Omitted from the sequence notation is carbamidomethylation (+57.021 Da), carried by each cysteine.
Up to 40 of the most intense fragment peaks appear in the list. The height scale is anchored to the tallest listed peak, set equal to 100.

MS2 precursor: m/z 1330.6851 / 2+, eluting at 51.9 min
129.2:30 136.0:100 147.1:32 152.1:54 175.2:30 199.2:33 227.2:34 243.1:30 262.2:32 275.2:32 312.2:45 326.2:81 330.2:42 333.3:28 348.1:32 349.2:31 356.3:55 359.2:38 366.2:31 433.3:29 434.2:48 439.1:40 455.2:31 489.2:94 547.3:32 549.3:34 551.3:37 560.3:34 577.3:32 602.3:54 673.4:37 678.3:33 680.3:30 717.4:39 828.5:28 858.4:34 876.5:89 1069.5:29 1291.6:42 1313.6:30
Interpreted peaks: 129.2 is y1-H2O | 147.1 is y1 | 333.3 is y3 | 434.2 is y4 | 547.3 is y5 | 678.3 is b6 | 717.4 is y7 | 828.5 is y15²⁺ or y8-NH3 | 1291.6 is y12
Putative peptide: YANQSNITIIHNPDYAQGLLTSVK (prob. 90%)
Modified residues: none
Monoisotopic mass: 2659.3606 Da
Precursor error: -1.9 ppm
Bond coverage: 7 of 23
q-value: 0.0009
From protein: Molybdenum cofactor cytidylyltransferase (mocA, Q46810)
Protein's organism: Escherichia coli
Precursor neutral mass: 2659.356 Da
Stretches of unproven order: Y1-N6, I7-N12, P13-Q17, G18-L19, S22-V23

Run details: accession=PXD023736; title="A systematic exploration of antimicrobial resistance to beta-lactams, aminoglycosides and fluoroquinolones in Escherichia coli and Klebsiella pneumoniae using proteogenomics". Sample source (organism): Escherichia coli. Sample conditions: material: cell pellet; medium: Mueller-Hinton II broth; time: overnight culture. The peptides result from digestion with trypsin. The instrument was Orbitrap Fusion Lumos, and the fragmentation method was HCD. Fragment masses are of low resolution, good to about 0.5 m/z.